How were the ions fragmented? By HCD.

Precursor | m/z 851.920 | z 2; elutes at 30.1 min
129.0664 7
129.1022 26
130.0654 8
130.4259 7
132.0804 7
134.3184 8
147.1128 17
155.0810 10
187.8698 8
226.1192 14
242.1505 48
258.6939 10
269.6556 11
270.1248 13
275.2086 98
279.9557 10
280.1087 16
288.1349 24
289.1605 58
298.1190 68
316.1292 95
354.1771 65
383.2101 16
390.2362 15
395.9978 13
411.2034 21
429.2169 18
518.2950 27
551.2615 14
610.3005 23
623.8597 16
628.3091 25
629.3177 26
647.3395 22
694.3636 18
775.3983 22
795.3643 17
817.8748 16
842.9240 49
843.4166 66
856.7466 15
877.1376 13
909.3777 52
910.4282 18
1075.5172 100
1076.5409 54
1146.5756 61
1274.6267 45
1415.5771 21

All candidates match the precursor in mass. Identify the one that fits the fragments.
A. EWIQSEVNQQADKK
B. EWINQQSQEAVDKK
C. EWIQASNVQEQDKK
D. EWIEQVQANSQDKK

It's C: EWIQASNVQEQDKK.

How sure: 99%
Labelled peaks: y1-H2O+ (129.1022) | y1+ (147.1128) | internal-IQ (242.1505) | y2+ (275.2086) | a2+ (288.1349) | b2-H2O+ (298.1190) | b2+ (316.1292) | y3+ (390.2362) | b3-H2O+ (411.2034) | b3+ (429.2169) | y4+ (518.2950) | b5-H2O+ (610.3005) | b5+ (628.3091) | y5+ (647.3395) | y12++ (694.3636) | y6+ (775.3983) | precursor-H2O++ (842.9240) | precursor-NH3++ (843.4166) | y10+ (1146.5756) | y11+ (1274.6267)